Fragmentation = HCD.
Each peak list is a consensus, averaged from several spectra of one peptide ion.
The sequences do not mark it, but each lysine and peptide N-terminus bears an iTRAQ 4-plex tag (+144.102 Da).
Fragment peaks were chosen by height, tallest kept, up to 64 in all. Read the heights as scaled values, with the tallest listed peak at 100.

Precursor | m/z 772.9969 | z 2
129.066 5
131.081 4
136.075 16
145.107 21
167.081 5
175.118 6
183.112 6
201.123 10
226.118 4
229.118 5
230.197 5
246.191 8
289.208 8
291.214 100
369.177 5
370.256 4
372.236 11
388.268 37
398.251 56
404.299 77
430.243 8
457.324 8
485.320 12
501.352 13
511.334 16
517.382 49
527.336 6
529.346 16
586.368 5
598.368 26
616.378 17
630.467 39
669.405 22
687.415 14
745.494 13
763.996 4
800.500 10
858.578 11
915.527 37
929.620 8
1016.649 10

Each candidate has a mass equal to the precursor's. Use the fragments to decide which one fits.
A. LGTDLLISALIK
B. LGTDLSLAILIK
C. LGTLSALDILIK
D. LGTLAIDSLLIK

LGTLSALDILIK (C).

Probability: 99%
Ion assignments:
cleaved tag	145.107
internal LS-H2O	183.112
internal LS	201.123
internal LD	229.118
a1	230.197
y1	291.214
a3	388.268
b3-H2O	398.251
y2	404.299
a4	501.352
b4-H2O	511.334
y3	517.382
b4	529.346
b5-H2O	598.368
b5	616.378
y4	630.467
b6-H2O	669.405
b6	687.415
y5	745.494
p-H2O^2+	763.996
b7	800.500
y6	858.578
b8	915.527
y7	929.620
y8	1016.649